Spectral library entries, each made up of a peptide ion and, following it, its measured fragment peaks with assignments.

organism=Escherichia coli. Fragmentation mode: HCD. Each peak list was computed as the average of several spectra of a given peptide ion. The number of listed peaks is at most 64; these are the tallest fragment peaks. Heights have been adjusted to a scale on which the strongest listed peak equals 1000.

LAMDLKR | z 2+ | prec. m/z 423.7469
101.072,"46"
102.055,"41"
104.053,"196" imm. M
110.072,"96"
112.087,"39" imm. R-NH3
114.092,"57"
120.081,"200"
127.087,"96"
129.103,"328"
130.087,"97"
131.082,"157"
136.076,"61"
141.102,"71"
143.118,"34"
145.097,"36"
147.113,"148"
155.082,"40"
155.118,"78"
157.134,"640" a2
158.092,"88" y1-NH3
159.077,"87"
159.092,"81"
159.113,"925"
173.092,"42"
175.090,"111" AM-CO internal
175.119,"656" y1
183.113,"117"
185.129,"376" b2
187.108,"256"
187.144,"143"
200.140,"230"
201.124,"53"
203.085,"48" AM internal
203.119,"55"
215.103,"59"
215.139,"46"
245.125,"57"
247.075,"51" MD internal
262.151,"43"
266.166,"44" y4²⁺
286.140,"90"
286.188,"34" y2-NH3
302.135,"130"
303.215,"64" y2
310.115,"51"
318.112,"47" AMD internal
331.686,"264" y5²⁺
367.205,"269" y6²⁺
373.209,"64"
374.239,"62"
375.236,"163"
399.272,"37" y3-NH3
416.298,"410" y3
446.272,"251"
503.283,"74"
531.325,"521" y4
545.341,"222"
642.357,"32"
645.340,"43" y5-NH3
660.368,"724"
662.366,"1000" y5
689.362,"93"
716.377,"33" y6-NH3
733.403,"769" y6
Probability: 99%

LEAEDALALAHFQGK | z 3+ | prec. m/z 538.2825
120.081,"181" imm. F
129.066,"55"
129.102,"135" y1-H2O
130.065,"71"
130.086,"99" y1-NH3
136.076,"73"
143.118,"284"
147.113,"166" y1
152.107,"56"
155.081,"77"
157.133,"74"
159.077,"34"
159.092,"78"
169.134,"42"
170.117,"49"
171.113,"145"
171.149,"54"
173.092,"136"
175.119,"80"
183.076,"50"
183.149,"124"
186.123,"41" y2-H2O
187.071,"53"
197.128,"178"
199.144,"83"
204.134,"106" y2
211.144,"147"
215.139,"1000" a2
221.128,"205"
243.134,"439" b2
245.077,"57"
249.123,"66"
254.150,"97"
258.144,"52"
272.160,"79"
276.134,"60"
300.156,"69" DAL internal
314.176,"57"
332.193,"62" y3
356.164,"197"
357.249,"221"
371.193,"62" DALA internal
373.224,"65"
387.151,"112" AEDA internal
422.239,"94"
443.235,"86"
468.281,"62"
472.243,"50"
479.261,"123" y4
486.280,"62"
585.361,"87"
598.302,"62"
616.319,"136" y5
632.376,"344"
656.397,"210"
687.356,"175" y6
703.413,"114"
727.338,"63"
800.440,"165" y7
803.464,"111"
834.452,"148"
871.476,"242" y8
904.512,"61"
984.563,"107" y9
Probability: 99%

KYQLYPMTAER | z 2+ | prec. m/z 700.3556
101.071,"38" imm. Q
101.108,"91" a1
110.071,"151"
120.081,"40"
129.102,"889"
130.086,"39"
136.062,"65"
136.076,"185" imm. Y
147.113,"84"
169.134,"36"
175.119,"249" y1
195.113,"56"
197.128,"39"
197.164,"39"
200.138,"35"
202.082,"42"
204.134,"74"
212.139,"60"
214.155,"35" QL-CO internal
223.155,"59"
235.119,"87"
242.150,"90" QL internal
247.144,"136"
251.150,"83"
274.155,"68" b2-H2O
275.138,"47" b2-NH3
292.129,"145" YQ internal
292.165,"127" b2
334.187,"50"
352.674,"39" y6²⁺
375.199,"60" y3
402.212,"97" b3-H2O
403.198,"69" b3-NH3
420.223,"122" b3
488.286,"44"
516.285,"40" b4-NH3
533.308,"104" b4
545.771,"52" y9-H2O²⁺
602.297,"99"
607.287,"43" y5
618.355,"124"
650.828,"52"
651.347,"56"
668.379,"82" a5
679.344,"34" b5-NH3
682.446,"57"
683.332,"35"
685.663,"58"
686.334,"59" y6-H2O
687.311,"49" y6-NH3
691.354,"36" p-H2O²⁺
691.844,"81" p-NH3²⁺
696.373,"137" b5
704.338,"1000" y6
718.374,"81"
831.461,"36"
867.402,"612" y7
951.433,"67"
952.445,"115"
980.485,"480" y8
1065.530,"86"
1091.521,"90" y9-NH3
1108.544,"467" y9
1271.608,"365" y10
Probability: 99%

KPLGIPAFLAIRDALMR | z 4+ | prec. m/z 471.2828
133.076,"54"
133.086,"1000"
141.102,"137"
157.134,"43"
169.097,"75"
175.119,"200" y1
177.112,"130"
183.149,"43"
221.139,"32"
226.155,"50" b2
233.164,"43"
339.239,"43" b3
350.165,"152"
353.254,"63"
394.156,"606"
396.259,"149" b4
440.745,"33"
454.123,"402"
490.282,"53" y4
509.345,"504" b5
677.431,"151" b7
728.366,"31"
744.380,"43" y6-NH3
824.504,"48" b8
917.321,"34"
1884.850,"37"
Probability: 99%

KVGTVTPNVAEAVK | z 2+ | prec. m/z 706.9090
101.071,"81"
101.108,"58" a1
105.066,"70"
110.071,"109"
120.081,"99"
129.102,"1000" y1-H2O
130.086,"178" y1-NH3
136.076,"209"
143.118,"280"
147.113,"444" y1
159.092,"131"
172.116,"79"
175.119,"270"
183.149,"203"
185.128,"74"
211.144,"92" b2-NH3
216.098,"95"
219.113,"81"
226.118,"70"
228.170,"98" b2
235.110,"91"
240.135,"82"
244.094,"89"
244.167,"131"
246.181,"113" y2
260.089,"67"
261.155,"313"
314.170,"81"
317.217,"87" y3
325.186,"124"
326.193,"78"
331.124,"96"
332.161,"102"
333.197,"167"
358.209,"60"
390.201,"60"
391.198,"124"
392.195,"71"
454.278,"59"
455.269,"75"
471.292,"382"
472.295,"779"
561.299,"137"
562.311,"103"
614.820,"213"
688.385,"80"
689.363,"173"
697.908,"85" p-H2O²⁺
698.408,"96" p-H2O²⁺ 13C
698.861,"57"
724.339,"89"
783.394,"71"
803.402,"98"
804.403,"183"
827.463,"171" y8
896.443,"100"
928.511,"145" y9
967.460,"189"
1025.487,"102"
1027.589,"69"
1038.509,"104"
1082.512,"328"
1185.649,"185" y12
1297.594,"74"
Probability: 99%